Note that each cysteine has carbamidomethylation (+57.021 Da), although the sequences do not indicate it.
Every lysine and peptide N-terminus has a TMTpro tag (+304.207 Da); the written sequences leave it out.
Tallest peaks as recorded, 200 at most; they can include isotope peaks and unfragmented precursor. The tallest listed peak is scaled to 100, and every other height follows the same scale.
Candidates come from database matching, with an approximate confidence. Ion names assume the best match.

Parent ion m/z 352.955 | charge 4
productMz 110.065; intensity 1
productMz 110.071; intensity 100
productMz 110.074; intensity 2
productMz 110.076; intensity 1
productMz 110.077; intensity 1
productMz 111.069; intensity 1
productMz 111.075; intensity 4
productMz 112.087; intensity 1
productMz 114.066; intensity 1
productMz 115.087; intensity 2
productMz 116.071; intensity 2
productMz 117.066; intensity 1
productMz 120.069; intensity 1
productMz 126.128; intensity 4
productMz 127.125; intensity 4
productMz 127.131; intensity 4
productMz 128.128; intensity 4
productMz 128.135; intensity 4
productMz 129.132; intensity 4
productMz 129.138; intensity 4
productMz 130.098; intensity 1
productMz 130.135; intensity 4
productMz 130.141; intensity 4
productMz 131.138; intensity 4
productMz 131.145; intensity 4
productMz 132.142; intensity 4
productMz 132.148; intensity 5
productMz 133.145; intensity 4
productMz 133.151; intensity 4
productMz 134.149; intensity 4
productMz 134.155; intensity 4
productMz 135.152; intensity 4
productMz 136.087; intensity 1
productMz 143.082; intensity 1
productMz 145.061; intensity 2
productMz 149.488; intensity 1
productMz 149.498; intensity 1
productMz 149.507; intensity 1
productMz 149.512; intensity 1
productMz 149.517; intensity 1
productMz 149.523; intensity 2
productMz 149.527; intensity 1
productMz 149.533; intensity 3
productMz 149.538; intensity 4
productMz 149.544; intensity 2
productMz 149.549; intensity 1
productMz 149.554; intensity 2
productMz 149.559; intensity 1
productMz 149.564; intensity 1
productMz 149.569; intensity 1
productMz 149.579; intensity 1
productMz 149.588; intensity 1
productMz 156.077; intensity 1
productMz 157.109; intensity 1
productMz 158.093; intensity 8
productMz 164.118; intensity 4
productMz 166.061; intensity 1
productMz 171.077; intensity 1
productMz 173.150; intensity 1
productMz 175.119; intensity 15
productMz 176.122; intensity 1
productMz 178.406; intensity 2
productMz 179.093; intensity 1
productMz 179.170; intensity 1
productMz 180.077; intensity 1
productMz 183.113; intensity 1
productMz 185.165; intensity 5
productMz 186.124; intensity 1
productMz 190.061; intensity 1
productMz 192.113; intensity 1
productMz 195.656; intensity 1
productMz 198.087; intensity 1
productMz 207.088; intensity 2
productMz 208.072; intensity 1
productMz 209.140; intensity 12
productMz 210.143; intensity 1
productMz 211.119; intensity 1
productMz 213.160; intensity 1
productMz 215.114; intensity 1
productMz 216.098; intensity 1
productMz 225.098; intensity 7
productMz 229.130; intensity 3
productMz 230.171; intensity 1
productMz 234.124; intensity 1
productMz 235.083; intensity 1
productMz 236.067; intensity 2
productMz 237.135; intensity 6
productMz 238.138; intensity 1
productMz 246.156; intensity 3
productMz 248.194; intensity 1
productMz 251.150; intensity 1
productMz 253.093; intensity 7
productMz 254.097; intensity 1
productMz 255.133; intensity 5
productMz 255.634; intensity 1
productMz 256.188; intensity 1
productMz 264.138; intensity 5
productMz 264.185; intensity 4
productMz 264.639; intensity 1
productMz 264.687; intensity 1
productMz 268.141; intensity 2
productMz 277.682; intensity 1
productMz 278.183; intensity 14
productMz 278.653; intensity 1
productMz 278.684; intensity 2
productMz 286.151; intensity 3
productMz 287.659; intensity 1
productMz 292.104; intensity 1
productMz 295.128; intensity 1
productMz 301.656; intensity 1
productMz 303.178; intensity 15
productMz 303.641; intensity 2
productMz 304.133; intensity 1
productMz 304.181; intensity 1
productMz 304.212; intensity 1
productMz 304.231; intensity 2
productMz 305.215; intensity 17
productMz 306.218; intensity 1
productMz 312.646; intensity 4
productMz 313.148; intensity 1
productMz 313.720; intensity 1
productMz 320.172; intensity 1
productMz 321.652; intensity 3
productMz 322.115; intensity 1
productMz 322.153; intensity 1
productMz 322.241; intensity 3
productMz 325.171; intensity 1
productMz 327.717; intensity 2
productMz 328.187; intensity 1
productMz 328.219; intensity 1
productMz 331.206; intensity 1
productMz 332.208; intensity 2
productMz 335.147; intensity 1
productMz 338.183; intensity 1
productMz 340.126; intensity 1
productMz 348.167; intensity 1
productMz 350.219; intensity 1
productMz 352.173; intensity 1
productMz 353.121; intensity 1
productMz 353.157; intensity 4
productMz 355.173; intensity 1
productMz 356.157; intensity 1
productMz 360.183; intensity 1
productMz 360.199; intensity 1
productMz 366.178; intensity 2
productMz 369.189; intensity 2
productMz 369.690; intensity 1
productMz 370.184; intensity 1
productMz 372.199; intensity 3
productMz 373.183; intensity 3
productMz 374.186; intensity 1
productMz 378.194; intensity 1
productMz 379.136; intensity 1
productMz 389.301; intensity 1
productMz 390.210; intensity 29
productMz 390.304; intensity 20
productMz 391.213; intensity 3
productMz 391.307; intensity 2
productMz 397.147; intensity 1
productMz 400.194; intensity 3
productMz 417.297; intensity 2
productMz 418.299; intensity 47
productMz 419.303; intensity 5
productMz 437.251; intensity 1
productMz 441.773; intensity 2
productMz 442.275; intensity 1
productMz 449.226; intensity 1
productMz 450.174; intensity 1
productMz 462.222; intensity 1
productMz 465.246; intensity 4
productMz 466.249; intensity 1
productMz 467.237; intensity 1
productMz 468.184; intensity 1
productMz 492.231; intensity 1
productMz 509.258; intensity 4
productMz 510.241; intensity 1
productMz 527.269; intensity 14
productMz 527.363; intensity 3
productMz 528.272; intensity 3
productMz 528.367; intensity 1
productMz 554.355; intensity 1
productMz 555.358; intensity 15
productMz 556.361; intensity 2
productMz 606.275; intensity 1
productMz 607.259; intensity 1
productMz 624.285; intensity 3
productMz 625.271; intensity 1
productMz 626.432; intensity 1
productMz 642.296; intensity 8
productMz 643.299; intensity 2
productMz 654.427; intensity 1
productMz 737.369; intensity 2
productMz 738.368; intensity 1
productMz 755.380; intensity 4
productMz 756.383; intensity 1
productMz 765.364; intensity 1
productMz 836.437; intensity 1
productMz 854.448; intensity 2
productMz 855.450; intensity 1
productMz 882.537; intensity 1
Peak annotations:
immonium H: 110.071
immonium R-NH3: 112.087
internal SG-CO: 117.066
reporter ion: 126.128
reporter ion: 127.125
reporter ion: 127.131
reporter ion: 128.128
reporter ion: 128.135
reporter ion: 129.132
reporter ion: 129.138
reporter ion: 130.135
reporter ion: 130.141
reporter ion: 131.138
reporter ion: 131.145
reporter ion: 132.142
reporter ion: 132.148
reporter ion: 133.145
reporter ion: 133.151
reporter ion: 134.149
reporter ion: 134.155
reporter ion: 135.152
internal SG: 145.061
y1-H2O: 157.109
y1-NH3: 158.093
y1: 175.119
y1 isotope: 176.122
internal VI-CO: 185.165
internal SGA-H2O: 198.087
internal HS-H2O: 207.088
internal HV-CO: 209.140
internal HV-CO isotope: 210.143
internal VI: 213.160
internal SGA: 216.098
internal HS: 225.098
y2-NH3: 229.130
internal HV: 237.135
internal HV isotope: 238.138
y2: 246.156
internal DH: 253.093
internal DH isotope: 254.097
y5-H2O²⁺: 255.133
y5-H2O²⁺ isotope: 255.634
y5²⁺: 264.138
y5²⁺ isotope: 264.639
b2²⁺: 278.183
b2²⁺ isotope: 278.684
y3-NH3: 286.151
y3: 303.178
y3 isotope: 304.181
intact tag: 305.215
intact tag isotope: 306.218
y6-H2O²⁺: 312.646
y6-H2O²⁺ isotope: 313.148
y6²⁺: 321.652
internal DHS-H2O: 322.115
y6²⁺ isotope: 322.153
b3²⁺: 327.717
internal VID: 328.187
b3²⁺ isotope: 328.219
internal DHS: 340.126
internal HVI: 350.219
internal HSGA: 353.157
internal IDH: 366.178
y7-H2O²⁺: 369.189
y7-H2O²⁺ isotope: 369.690
y4-H2O: 372.199
y4-NH3: 373.183
y4-NH3 isotope: 374.186
y7²⁺: 378.194
y4: 390.210
a1: 390.304
y4 isotope: 391.213
a1 isotope: 391.307
internal DHSG: 397.147
b1: 418.299
b1 isotope: 419.303
b5²⁺: 441.773
b5²⁺ isotope: 442.275
internal HVID: 465.246
internal HVID isotope: 466.249
y5-H2O: 509.258
y5-NH3: 510.241
y5: 527.269
a2: 527.363
y5 isotope: 528.272
a2 isotope: 528.367
b2: 555.358
b2 isotope: 556.361
y6-H2O: 624.285
y6-NH3: 625.271
a3: 626.432
y6: 642.296
y6 isotope: 643.299
b3: 654.427
y7-H2O: 737.369
y7-H2O isotope: 738.368
y7: 755.380
y7 isotope: 756.383
y8-H2O: 836.437
y8: 854.448
y8 isotope: 855.450
b5: 882.537
Likeliest peptide: IHVIDHSGAR 99%
Mods: only the fixed ones
Chemical formula: C55[13C]7H102N18[15N]2O17
Theoretical neutral mass: 1407.7907 Da
Explained intensity: 83%
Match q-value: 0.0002
Neutral mass: 1407.791 Da

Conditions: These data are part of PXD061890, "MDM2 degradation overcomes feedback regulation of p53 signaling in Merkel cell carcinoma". In terms of species, the sample is from Homo sapiens. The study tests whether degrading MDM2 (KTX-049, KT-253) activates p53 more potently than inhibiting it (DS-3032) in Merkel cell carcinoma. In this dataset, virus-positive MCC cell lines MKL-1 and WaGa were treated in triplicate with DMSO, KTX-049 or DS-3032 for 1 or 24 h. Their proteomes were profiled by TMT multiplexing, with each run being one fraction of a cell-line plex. Peptides were generated by digestion with trypsin. Instrument: Orbitrap Fusion Lumos, HCD.